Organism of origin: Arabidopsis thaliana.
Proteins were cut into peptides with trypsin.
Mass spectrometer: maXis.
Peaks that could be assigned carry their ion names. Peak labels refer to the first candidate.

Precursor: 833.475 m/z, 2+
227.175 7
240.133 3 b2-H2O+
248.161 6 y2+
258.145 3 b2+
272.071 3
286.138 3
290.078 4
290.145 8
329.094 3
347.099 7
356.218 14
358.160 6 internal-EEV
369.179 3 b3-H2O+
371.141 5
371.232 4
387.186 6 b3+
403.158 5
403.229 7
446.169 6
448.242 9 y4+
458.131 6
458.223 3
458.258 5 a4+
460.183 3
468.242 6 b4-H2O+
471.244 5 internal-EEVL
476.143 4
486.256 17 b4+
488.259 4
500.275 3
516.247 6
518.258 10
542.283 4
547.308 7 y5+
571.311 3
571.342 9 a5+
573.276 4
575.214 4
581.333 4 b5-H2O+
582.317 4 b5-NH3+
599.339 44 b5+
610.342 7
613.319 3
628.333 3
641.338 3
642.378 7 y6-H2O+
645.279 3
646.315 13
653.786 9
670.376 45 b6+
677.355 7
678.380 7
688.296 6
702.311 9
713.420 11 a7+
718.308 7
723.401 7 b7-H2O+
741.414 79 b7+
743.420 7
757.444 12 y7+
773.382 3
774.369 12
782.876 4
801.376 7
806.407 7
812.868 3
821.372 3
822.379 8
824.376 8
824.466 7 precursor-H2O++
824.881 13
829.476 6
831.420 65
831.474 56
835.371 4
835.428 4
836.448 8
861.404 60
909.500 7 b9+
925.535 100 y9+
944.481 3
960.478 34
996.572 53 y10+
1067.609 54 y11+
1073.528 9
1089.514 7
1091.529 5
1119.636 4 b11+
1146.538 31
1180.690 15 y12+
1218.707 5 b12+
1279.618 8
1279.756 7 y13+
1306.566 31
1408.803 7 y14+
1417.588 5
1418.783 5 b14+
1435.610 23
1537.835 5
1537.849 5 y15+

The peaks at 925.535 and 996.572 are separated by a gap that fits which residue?
The match is alanine (A): gap 71.037, residue mass 71.037.

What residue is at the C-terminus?
The residue is lysine (K).

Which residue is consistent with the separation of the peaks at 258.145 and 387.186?
For a gap of 129.041, the match is glutamate (E), with residue mass 129.043.

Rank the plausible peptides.
1) KEEVLAAPAPIVAETK	99%

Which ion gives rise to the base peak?
That's y9+ at m/z 925.535, in other words the last 9 residues (PAPIVAETK), charge 1+.

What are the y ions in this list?
y2, y4, y5, y7, y9, y10, y11, y12, y13, y14 and y15.